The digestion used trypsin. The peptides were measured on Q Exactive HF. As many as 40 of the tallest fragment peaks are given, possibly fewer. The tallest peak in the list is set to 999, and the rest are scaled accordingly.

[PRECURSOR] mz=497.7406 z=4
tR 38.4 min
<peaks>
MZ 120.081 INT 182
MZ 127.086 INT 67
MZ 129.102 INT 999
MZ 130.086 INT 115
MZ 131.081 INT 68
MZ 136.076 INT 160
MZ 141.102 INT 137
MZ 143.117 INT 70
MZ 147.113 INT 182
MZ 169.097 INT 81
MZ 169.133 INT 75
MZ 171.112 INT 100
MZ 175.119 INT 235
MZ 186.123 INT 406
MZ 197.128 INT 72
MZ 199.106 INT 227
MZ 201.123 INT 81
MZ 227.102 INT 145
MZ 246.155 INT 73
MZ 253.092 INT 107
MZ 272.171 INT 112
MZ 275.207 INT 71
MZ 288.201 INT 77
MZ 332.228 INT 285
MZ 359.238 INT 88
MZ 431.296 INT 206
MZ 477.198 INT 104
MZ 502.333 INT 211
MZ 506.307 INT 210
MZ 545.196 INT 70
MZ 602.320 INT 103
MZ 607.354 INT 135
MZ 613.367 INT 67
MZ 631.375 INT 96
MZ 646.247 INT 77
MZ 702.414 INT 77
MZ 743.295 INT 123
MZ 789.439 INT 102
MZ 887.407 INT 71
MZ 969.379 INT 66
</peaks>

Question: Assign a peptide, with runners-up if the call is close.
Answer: VPTYDHEPEMSAEAVGKK [99%]

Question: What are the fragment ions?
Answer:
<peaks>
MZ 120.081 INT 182 [unassigned]
MZ 127.086 INT 67 [unassigned]
MZ 129.102 INT 999 [y1-H2O]
MZ 130.086 INT 115 [y1-NH3]
MZ 131.081 INT 68 [unassigned]
MZ 136.076 INT 160 [Y immonium]
MZ 141.102 INT 137 [unassigned]
MZ 143.117 INT 70 [unassigned]
MZ 147.113 INT 182 [y1]
MZ 169.097 INT 81 [unassigned]
MZ 169.133 INT 75 [a2]
MZ 171.112 INT 100 [unassigned]
MZ 175.119 INT 235 [unassigned]
MZ 186.123 INT 406 [unassigned]
MZ 197.128 INT 72 [b2]
MZ 199.106 INT 227 [unassigned]
MZ 201.123 INT 81 [unassigned]
MZ 227.102 INT 145 [unassigned]
MZ 246.155 INT 73 [unassigned]
MZ 253.092 INT 107 [unassigned]
MZ 272.171 INT 112 [unassigned]
MZ 275.207 INT 71 [y2]
MZ 288.201 INT 77 [unassigned]
MZ 332.228 INT 285 [y3]
MZ 359.238 INT 88 [unassigned]
MZ 431.296 INT 206 [y4]
MZ 477.198 INT 104 [internal PTYD]
MZ 502.333 INT 211 [y5]
MZ 506.307 INT 210 [unassigned]
MZ 545.196 INT 70 [internal YDHE]
MZ 602.320 INT 103 [unassigned]
MZ 607.354 INT 135 [unassigned]
MZ 613.367 INT 67 [y6-H2O]
MZ 631.375 INT 96 [y6]
MZ 646.247 INT 77 [unassigned]
MZ 702.414 INT 77 [y7]
MZ 743.295 INT 123 [internal PTYDHE]
MZ 789.439 INT 102 [y8]
MZ 887.407 INT 71 [y16-H2O²⁺]
MZ 969.379 INT 66 [unassigned]
</peaks>

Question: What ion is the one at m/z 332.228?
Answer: The annotation at m/z 332.228 is y3, which stands for the last 3 residues (GKK), charge 1+.